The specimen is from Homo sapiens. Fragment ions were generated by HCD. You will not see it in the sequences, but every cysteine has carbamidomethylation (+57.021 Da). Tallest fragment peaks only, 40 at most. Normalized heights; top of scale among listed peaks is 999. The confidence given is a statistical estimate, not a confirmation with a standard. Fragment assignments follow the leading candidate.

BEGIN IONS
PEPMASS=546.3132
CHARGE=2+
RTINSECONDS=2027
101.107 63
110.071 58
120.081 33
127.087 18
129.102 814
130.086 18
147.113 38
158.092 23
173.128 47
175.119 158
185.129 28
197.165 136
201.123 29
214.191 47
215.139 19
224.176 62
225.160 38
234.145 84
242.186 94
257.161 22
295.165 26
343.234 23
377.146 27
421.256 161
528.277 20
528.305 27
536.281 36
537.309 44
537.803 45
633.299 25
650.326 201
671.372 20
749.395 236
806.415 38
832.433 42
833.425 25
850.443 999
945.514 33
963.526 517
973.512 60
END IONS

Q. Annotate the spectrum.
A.
175.12 → y1
421.26 → y3
536.28 → y4
650.33 → y5
749.40 → y6
850.44 → y7
963.53 → y8
242.19 → b2
343.23 → b3
671.37 → b6
158.09 → y1-17
257.16 → y2-17
633.30 → y5-17
832.43 → y7-18
945.51 → y8-18
224.18 → b2-18
225.16 → b2-17
101.11 → a1
214.19 → a2
537.31 → prec-18(2+)
537.80 → prec-17(2+)
173.13 → int(TV-28)
201.12 → int(TV)
215.14 → int(LT)
377.15 → int(NDF)
120.08 → immonium F

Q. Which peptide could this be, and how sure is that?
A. KLTVNDFVR - very high